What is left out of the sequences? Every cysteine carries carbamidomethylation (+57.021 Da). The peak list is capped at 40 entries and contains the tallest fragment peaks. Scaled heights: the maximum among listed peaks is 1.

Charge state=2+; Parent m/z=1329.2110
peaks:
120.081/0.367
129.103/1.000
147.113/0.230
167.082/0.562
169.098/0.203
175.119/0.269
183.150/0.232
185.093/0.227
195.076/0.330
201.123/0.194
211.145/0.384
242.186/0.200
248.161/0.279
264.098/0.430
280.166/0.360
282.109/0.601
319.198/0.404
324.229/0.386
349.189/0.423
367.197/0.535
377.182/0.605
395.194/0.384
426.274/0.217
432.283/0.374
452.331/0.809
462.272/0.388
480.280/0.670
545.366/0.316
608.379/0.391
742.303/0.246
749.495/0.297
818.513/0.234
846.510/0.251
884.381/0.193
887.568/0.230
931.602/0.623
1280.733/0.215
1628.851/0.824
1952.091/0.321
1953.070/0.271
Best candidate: ISPS(+79.97)IKPLLPGGSAGAEDAASILLATK - likely / IS(+79.97)PSIKPLLPGGSAGAEDAASILLATK - unlikely
The doubt is over which residue is modified.
Observed mass: 2656.407 Da
Peak identities (best match):
y1-H2O: 129.103
y18: 1628.851
b5-H3PO4: 480.280
b9-H3PO4: 931.602
b4-H3PO4: 367.197
y3: 319.198
b6-H3PO4: 608.379
PLL internal: 324.229
y4: 432.283
b3-H2O: 280.166
y5: 545.366
y2: 248.161
b8-H3PO4: 818.513
y1: 147.113
b2: 201.123

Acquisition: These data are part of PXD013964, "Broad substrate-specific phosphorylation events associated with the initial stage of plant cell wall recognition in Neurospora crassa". The sample derives from Neurospora crassa. Sample details: strain: FGSC 2489; genotype: wild type; medium: Vogel's salts, pre-grown on 2% sucrose; treatment: D-xylose; dose: 2 mM; time: 2 minute; extract: IMAC phosphopeptide enrichment. enzyme=trypsin. Instrument used: Q Exactive.